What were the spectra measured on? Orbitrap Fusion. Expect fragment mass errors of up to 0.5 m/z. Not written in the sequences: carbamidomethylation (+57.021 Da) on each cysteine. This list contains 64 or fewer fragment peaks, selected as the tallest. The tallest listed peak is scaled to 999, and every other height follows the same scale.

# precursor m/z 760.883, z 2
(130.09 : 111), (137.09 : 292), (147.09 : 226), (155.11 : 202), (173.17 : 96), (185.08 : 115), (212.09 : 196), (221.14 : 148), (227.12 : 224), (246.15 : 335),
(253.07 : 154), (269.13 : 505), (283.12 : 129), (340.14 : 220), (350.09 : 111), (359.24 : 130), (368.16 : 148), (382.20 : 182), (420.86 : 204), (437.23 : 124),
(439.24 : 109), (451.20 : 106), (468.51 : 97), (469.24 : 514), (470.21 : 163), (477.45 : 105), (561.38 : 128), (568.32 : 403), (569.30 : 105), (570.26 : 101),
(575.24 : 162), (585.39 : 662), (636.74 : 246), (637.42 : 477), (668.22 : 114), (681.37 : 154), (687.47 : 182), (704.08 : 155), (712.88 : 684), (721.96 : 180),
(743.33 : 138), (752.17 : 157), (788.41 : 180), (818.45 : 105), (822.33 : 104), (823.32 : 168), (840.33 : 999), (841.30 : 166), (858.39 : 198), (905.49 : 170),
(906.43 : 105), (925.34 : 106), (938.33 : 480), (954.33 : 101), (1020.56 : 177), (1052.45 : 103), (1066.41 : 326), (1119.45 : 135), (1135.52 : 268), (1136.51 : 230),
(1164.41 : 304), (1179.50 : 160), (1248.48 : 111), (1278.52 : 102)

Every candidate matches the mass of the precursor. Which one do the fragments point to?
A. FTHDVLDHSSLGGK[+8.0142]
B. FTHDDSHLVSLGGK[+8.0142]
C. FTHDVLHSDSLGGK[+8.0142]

B
Matches (b and y ions) = 13 for A, 18 for B and 13 for C.

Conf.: very high
Fragment ions:
137.09 → y1-H2O
155.11 → y1
212.09 → y2
221.14 → a2
269.13 → y3
368.16 → b3-H2O
382.20 → y4
451.20 → y5-H2O
469.24 → y5
470.21 → y5 isotope
568.32 → y6
569.30 → y6 isotope
636.74 → y12++
681.37 → y7
687.47 → y13++
818.45 → y8
822.33 → b7-H2O
840.33 → b7
841.30 → b7 isotope
905.49 → y9
906.43 → y9 isotope
925.34 → a8
1020.56 → y10
1052.45 → b9
1135.52 → y11
1136.51 → y11 isotope